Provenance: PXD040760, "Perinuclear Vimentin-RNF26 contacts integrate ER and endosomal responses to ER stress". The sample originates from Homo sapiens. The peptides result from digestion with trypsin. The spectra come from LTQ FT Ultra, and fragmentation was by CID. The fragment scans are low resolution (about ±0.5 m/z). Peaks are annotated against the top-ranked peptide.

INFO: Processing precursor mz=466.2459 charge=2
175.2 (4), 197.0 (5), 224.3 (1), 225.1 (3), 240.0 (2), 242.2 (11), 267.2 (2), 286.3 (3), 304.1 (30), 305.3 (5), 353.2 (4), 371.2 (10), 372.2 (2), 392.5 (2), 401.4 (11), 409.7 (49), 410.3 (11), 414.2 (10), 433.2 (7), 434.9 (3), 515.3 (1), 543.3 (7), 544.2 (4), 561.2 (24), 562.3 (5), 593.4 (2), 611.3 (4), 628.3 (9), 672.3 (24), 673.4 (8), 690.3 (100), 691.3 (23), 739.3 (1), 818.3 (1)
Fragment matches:
175.2 → y1
304.1 → y2
433.2 → y3
561.2 → y4
690.3 → y5
409.7 → y6^2
242.2 → b2
371.2 → b3
628.3 → b5
543.3 → y4-H2O
672.3 → y5-H2O
225.1 → b2-NH3
353.2 → b3-H2O
611.3 → b5-NH3
739.3 → b6-H2O
372.2 → b3+i
562.3 → y4+i
673.4 → y5-H2O+i
691.3 → y5+i
First choice: LKEQEER 0.99
Modified residues: none
Calculated mass: 930.4771 Da
Matched intensity: 83%
Bonds covered: 6 of 6
Neutral mass: 930.477 Da
Termini: one end was not made by the enzyme